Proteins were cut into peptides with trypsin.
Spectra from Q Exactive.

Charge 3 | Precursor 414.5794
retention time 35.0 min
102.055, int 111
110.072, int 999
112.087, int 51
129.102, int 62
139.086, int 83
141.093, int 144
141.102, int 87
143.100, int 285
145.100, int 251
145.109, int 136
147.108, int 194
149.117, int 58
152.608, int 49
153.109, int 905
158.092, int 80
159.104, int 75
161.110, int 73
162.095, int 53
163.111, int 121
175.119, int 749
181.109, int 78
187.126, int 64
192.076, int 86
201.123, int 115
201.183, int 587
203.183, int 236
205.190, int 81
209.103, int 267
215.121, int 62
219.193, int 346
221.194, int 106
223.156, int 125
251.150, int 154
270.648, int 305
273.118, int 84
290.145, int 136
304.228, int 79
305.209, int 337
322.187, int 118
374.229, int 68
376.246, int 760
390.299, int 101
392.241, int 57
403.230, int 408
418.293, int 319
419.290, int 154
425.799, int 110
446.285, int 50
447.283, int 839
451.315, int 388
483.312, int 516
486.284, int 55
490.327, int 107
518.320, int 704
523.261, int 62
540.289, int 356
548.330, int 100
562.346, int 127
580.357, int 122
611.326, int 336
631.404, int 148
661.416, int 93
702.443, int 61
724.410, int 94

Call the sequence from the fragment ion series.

The precursor at m/z 414.5794, charge 3+, has a neutral mass of 1240.716 Da.

y ladder as read from the C-terminus, with water plus a proton (19.018) as the base:
y1 175.119: +156.101 = R
y2 290.145: +115.026 = D
y3 403.230: +113.085 = L/I
y4 540.289: +137.059 = H
y5 611.326: +71.037 = A
y6 724.410: +113.084 = L/I
Delta mass, final y ion to intact peptide (MH+): 517.31 = perhaps G + R, or N + V, after taking off the terminal +304.21 (order unknown)

Starting from a proton (1.007), the b series reads from the N-terminus:
b1 376.246: +375.239 = A with the terminal +304.21
b2 447.283: +71.037 = A
b3 518.320: +71.037 = A
b4 631.404: +113.084 = L/I
b5 702.443: +71.039 = A

With a calculated mass of 1240.719 Da, [iTRAQ8plex]-AAALAHLDR is the matched peptide. These steps cannot tell L from I.

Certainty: near certain, 99%
What each peak is: 110.072 -> H immonium, 447.283 -> b2, 376.246 -> b1, 175.119 -> y1, 518.320 -> b3, 403.230 -> y3, 540.289 -> y4, 611.326 -> y5, 270.648 -> y4²⁺, 209.103 -> int AH, 251.150 -> int HL, 419.290 -> a2, 631.404 -> b4, 290.145 -> y2, 223.156 -> int HL-CO, 322.187 -> int LAH, 490.327 -> a3, 724.410 -> y6, 273.118 -> y2-NH3, 158.092 -> y1-NH3, 181.109 -> int AH-CO, 523.261 -> y4-NH3, 702.443 -> b5, 112.087 -> R-NH3 immonium